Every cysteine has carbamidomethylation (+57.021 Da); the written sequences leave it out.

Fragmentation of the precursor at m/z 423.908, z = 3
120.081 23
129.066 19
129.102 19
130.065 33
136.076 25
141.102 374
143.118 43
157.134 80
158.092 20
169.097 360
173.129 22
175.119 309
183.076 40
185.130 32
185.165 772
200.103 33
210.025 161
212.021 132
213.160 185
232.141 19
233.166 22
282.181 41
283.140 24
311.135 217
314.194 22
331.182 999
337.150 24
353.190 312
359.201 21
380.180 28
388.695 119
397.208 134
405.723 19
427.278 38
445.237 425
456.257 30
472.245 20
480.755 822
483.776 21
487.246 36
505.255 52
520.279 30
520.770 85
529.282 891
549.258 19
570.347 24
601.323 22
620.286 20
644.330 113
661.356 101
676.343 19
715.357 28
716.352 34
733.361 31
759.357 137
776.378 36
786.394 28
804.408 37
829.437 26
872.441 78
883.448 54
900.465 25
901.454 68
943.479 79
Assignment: LVPALDGCLRR, probability 0.99
Elemental formula: C54H96N18O15S
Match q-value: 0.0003
Source protein: Sex hormone-binding globulin (SHBG, P04278)
Residues whose order the peaks leave open: L1-V2, G7-R10
Fragment matches: int. PA-28 at 141.102, int. AL-28 at 157.134, y1-17 at 158.092, int. PA at 169.097, y1 at 175.119, int. AL at 185.130, a2 at 185.165, b2 at 213.160, int. PAL at 282.181, y2-17 at 314.194, y5^2 at 331.182, y9^3 at 353.190, y6-17^2 at 380.180, y6^2 at 388.695, int. PALD at 397.208, y3-17 at 427.278, y7^2 at 445.237, y8-17^2 at 472.245, y8^2 at 480.755, int. GCLR at 487.246, y9-18^2 at 520.279, y9-17^2 at 520.770, y9^2 at 529.282, y5-17 at 644.330, y5 at 661.356, y6-17 at 759.357, y6 at 776.378, y7-17 at 872.441, y8-17 at 943.479

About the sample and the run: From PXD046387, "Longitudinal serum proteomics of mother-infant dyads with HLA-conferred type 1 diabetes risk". The sample derives from Homo sapiens. Serum proteomes were profiled longitudinally in mother-infant dyads with HLA-conferred type 1 diabetes susceptibility, where infants were weaned to extensively hydrolyzed or regular infant formula. Maternal samples were taken in pregnancy, at delivery and postpartum, and infant samples from cord blood onward, to study feeding effects, dyad correlations and perinatal and age-related changes. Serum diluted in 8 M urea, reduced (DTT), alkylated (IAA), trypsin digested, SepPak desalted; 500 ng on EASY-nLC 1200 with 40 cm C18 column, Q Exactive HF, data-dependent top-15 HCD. Recorded for this sample: material: serum; clinical group: HLA-conferred type 1 diabetes risk; time: time of delivery. For digestion, trypsin was used. Instrument = Q Exactive HF; fragmentation = HCD.